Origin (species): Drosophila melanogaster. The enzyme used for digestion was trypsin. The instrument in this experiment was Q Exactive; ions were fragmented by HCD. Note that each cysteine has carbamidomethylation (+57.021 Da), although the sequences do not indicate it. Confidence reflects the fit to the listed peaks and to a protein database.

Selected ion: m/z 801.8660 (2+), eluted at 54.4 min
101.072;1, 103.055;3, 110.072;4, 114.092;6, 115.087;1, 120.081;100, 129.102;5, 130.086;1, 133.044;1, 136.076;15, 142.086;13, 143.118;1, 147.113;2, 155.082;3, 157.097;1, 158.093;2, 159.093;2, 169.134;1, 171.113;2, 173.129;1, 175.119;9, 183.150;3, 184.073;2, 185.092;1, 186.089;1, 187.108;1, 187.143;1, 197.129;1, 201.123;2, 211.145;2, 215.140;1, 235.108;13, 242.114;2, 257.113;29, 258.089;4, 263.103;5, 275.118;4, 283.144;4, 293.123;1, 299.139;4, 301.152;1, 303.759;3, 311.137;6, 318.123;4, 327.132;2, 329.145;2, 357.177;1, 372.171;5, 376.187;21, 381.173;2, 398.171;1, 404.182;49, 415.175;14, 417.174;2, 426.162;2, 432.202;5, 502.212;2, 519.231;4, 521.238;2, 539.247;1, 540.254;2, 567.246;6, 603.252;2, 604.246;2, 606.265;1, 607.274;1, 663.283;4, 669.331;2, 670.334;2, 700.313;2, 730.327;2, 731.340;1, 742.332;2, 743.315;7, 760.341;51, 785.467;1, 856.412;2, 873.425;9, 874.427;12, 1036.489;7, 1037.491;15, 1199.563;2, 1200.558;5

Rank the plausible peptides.
[Acetyl]-VDFYYLPGSSPCR
Assignment confidence: 0.99

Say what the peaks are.
120.081,immonium F
760.341,y7
404.182,b3
257.113,b2
376.187,a3
136.076,immonium Y
415.175,y3-17
142.086,b1
235.108,int(DF-28)
175.119,y1
873.425,y8
1036.489,y9
743.315,y7-17
567.246,b4
114.092,a1
311.137,int(FY)
432.202,y3
263.103,int(DF)
283.144,int(FY-28)
258.089,int(PC)
663.283,y6
299.139,int(YY-28)
519.231,y4
318.123,y2-17
183.150,int(LP-28)
155.082,int(PG)
502.212,y4-17
158.093,y1-17
211.145,int(LP)
327.132,int(YY)
742.332,y7-18
329.145,int(PGSS)
242.114,int(PGS)
133.044,immonium C(cam)
185.092,int(SP)
606.265,y5
539.247,a4
157.097,int(SP-28)